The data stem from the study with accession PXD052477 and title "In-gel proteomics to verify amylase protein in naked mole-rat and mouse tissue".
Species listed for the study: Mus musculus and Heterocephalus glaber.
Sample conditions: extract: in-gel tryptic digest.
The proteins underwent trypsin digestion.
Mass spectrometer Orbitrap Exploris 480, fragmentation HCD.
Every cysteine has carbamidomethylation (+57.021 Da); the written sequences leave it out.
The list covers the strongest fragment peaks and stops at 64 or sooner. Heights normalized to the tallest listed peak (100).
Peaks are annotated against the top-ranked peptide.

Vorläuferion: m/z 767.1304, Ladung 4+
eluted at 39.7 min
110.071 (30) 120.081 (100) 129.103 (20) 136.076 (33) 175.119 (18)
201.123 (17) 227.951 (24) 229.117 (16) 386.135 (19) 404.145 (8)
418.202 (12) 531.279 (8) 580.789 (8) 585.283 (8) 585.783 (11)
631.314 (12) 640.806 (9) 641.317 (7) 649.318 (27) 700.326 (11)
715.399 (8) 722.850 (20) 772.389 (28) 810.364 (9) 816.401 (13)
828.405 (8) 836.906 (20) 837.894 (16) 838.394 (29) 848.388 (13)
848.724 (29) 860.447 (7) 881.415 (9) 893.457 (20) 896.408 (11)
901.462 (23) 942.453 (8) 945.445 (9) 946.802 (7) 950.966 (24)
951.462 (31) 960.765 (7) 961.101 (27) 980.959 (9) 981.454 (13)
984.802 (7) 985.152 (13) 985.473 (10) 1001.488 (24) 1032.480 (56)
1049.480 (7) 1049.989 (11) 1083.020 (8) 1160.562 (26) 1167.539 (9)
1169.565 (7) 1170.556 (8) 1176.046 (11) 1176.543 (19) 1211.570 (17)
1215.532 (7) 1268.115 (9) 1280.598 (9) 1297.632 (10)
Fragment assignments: {"175.119": "y1+ +R", "418.202": "y3+ +QD", "631.314": "y5+ +NV", "816.401": "y7+ +NA", "945.445": "y8+ +E", "1032.480": "y9+ +S", "1160.562": "y10+ +K", "580.789": "y10++", "1297.632": "y11+ +H", "649.318": "y11++", "722.850": "y12++ +F", "772.389": "y13++ +V", "836.906": "y14++ +E", "893.457": "y15++ +L", "950.966": "y16++ +D", "1001.488": "y17++ +T", "1083.020": "y18++ +Y", "1176.046": "y20++ +GE", "1211.570": "y21++ +A", "1268.115": "y22++ +L", "984.802": "y26+++", "229.117": "b2+ +ID", "531.279": "b5+ +SSK", "715.399": "b7+ +LA", "901.462": "b9+ +GE", "1280.598": "b12+ +YTD", "640.806": "b12++", "828.405": "y14-NH3++", "942.453": "y16-NH3++", "1167.539": "y20-NH3++", "201.123": "a2+", "110.071": "Imm-H", "120.081": "Imm-F", "136.076": "Imm-Y", "951.462": "y16++ iso1", "1176.543": "y20++ iso1"}
Proposed sequence: IDSSKLAGEYTDLEVFHKSENANVQDR, confident
Mods: none; Calculated monoisotopic mass: 3064.4738 Da; Share of listed intensity explained: 66%; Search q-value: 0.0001; Measured neutral mass: 3064.492 Da; Order not fixed by the main ion series: S3-K5, G8-E9, N21-A22, N23-V24, Q25-D26